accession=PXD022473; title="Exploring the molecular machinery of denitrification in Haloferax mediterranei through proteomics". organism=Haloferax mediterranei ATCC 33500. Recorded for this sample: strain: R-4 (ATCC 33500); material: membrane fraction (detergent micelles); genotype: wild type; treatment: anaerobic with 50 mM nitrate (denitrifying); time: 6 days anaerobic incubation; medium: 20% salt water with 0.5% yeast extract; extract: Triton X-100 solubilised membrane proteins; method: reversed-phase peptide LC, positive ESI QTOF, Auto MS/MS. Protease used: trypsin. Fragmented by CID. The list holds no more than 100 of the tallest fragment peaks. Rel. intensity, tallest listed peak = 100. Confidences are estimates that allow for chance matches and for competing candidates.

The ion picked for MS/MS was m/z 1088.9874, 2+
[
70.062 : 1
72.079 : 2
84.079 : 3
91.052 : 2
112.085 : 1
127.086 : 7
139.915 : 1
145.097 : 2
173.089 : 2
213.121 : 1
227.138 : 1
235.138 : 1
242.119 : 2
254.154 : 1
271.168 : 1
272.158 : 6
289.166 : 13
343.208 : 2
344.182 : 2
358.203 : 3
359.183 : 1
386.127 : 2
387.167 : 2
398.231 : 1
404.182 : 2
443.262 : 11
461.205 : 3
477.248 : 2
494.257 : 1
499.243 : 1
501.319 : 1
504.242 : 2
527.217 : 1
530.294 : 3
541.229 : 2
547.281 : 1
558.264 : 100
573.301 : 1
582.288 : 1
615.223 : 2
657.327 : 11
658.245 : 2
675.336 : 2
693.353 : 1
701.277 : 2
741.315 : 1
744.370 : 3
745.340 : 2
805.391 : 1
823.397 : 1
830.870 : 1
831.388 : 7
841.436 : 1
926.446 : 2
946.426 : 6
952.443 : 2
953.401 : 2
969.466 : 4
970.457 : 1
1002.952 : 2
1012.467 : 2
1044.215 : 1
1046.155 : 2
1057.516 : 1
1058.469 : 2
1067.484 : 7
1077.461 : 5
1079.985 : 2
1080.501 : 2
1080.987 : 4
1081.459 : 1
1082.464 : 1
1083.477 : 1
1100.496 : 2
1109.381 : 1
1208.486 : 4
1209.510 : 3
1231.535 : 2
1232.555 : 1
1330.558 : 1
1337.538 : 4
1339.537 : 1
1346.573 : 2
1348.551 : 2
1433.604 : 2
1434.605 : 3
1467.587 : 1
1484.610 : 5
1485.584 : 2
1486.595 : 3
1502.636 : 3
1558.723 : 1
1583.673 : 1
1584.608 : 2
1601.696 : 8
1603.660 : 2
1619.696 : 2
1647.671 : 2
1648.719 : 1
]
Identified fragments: 289.17 [y2 +NR], 404.18 [y3 +D], 461.21 [y4 +G], 558.26 [y5 +P], 657.33 [y6 +V], 744.37 [y7 +S], 831.39 [y8 +S], 946.43 [y9 +D], 1077.46 [y10 +M], 1208.49 [y11 +M], 1337.54 [y12 +E], 1484.61 [y13 +F], 1647.67 [y14 +Y], 953.40 [y16++ +K(+43.01)S], 1002.95 [y17++ +V], 173.09 [b2 +TA], 272.16 [b3 +V], 443.26 [b4 +K(+43.01)], 530.29 [b5 +S], 693.35 [b6 +Y], 969.47 [b8 +FE], 1100.50 [b9 +M], 1231.54 [b10 +M], 1346.57 [b11 +D], 1433.60 [b12 +S], 1619.70 [b14 +SV], 387.17 [y3-NH3], 541.23 [y5-NH3], 1467.59 [y13-NH3], 254.15 [b3-H2O], 675.34 [b6-H2O], 823.40 [b7-NH3], 952.44 [b8-NH3], 1083.48 [b9-NH3], 1502.64 [b13-H2O], 1601.70 [b14-H2O], 145.10 [a2], 1079.99 [parent-H2O++], 72.08 [imm V], 112.09 [imm R-NH3], 1434.61 [b12 isotope]
Best hit: TAVK(+43.01)SYFEMMDSSVPGDNR
Assignment confidence: moderate, 75%
Observed mass: 2175.960 Da